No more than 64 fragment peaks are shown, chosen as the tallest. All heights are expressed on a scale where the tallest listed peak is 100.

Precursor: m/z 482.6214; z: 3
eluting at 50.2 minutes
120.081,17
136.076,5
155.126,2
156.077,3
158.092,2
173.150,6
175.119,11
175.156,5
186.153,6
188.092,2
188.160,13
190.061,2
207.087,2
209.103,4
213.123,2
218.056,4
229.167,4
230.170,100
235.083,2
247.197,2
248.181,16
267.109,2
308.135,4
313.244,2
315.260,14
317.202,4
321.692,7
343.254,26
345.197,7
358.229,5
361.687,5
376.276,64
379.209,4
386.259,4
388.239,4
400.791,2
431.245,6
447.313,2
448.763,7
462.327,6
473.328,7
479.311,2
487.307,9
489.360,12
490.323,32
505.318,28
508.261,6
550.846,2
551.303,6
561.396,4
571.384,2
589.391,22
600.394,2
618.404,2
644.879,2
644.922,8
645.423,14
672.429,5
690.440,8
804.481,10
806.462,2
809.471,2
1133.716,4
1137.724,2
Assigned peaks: 376.276 (y1), 505.318 (y2), 321.692 (y3^2), 343.254 (b1), 490.323 (b2), 589.391 (b3), 690.440 (b4), 804.481 (b5), 487.307 (y2-H2O), 571.384 (b3-H2O), 672.429 (b4-H2O), 315.260 (a1), 462.327 (a2), 561.396 (a3), 267.109 (int HE), 120.081 (immonium F), 230.170 (cleaved tag)
Putative peptide: [+229.1629]-LFVTNHEK[+229.1629] [confident, 99%]
Molecular formula: C61[13C]8H110N14[15N]2O17
Theoretical neutral mass: 1444.8444 Da
Mass error: -1.4 ppm
Protein match: Mannose-binding protein A (Mbl1, P39039)
Protein positions: 129-136
Precursor neutral mass: 1444.842 Da
Order taken from the database: none

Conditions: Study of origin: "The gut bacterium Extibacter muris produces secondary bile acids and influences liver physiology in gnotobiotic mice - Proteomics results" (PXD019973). The sample was prepared from Mus musculus. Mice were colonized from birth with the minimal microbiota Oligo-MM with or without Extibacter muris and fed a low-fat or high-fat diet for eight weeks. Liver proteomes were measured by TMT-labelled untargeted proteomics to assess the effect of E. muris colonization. Sample details: material: liver. The proteins underwent trypsin digestion. Spectra were acquired on Q Exactive HF.